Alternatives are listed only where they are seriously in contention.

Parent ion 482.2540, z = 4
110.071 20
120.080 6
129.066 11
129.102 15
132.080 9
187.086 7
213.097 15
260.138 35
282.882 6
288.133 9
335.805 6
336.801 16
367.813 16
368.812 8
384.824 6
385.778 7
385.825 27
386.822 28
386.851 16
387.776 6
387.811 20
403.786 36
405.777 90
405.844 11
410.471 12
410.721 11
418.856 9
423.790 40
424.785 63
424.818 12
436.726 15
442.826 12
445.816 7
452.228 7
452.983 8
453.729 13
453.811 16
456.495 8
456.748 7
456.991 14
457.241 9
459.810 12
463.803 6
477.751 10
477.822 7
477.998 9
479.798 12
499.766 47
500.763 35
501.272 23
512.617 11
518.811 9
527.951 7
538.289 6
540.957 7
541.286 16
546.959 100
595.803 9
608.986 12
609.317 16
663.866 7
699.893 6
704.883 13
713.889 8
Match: TWHKRGGSLPARHQTHG [0.90]
Mods: none
Chemical formula: C83H128N32O22
Precursor mass error: -0.6 ppm
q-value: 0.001
Measured neutral mass: 1924.987 Da
Order not shown by the fragments: K4-L9, P10-Q14, H16-G17
Identified fragments:
110.071 20 Imm-H
120.080 6 ?
129.066 11 ?
129.102 15 ?
132.080 9 ?
187.086 7 ?
213.097 15 y2
260.138 35 a2
282.882 6 ?
288.133 9 b2
335.805 6 ?
336.801 16 ?
367.813 16 ?
368.812 8 ?
384.824 6 ?
385.778 7 ?
385.825 27 ?
386.822 28 ?
386.851 16 ?
387.776 6 ?
387.811 20 ?
403.786 36 ?
405.777 90 ?
405.844 11 ?
410.471 12 y15 4+
410.721 11 y15 4+ isotope
418.856 9 ?
423.790 40 ?
424.785 63 ?
424.818 12 ?
436.726 15 ?
442.826 12 ?
445.816 7 ?
452.228 7 y8 2+
452.983 8 ?
453.729 13 ?
453.811 16 ?
456.495 8 ?
456.748 7 ?
456.991 14 y16 4+
457.241 9 y16 4+ isotope
459.810 12 ?
463.803 6 ?
477.751 10 precursor-H2O 4+
477.822 7 ?
477.998 9 precursor-NH3 4+
479.798 12 ?
499.766 47 y9-H2O 2+
500.763 35 ?
501.272 23 y14 3+
512.617 11 ?
518.811 9 ?
527.951 7 ?
538.289 6 b14 3+
540.957 7 ?
541.286 16 ?
546.959 100 y15 3+
595.803 9 ?
608.986 12 y16 3+
609.317 16 y16 3+ isotope
663.866 7 ?
699.893 6 ?
704.883 13 ?
713.889 8 ?

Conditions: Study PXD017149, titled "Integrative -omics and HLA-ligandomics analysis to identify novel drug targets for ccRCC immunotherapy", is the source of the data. Sampled organism(s): Homo sapiens. The sample: material: tumor tissue; clinical group: clear cell renal cell carcinoma; extract: HLA class II peptides (Tü39 and L243 immunoprecipitation). These are peptides measured without any protease digest. Recorded with HCD fragmentation (instrument: LTQ Orbitrap).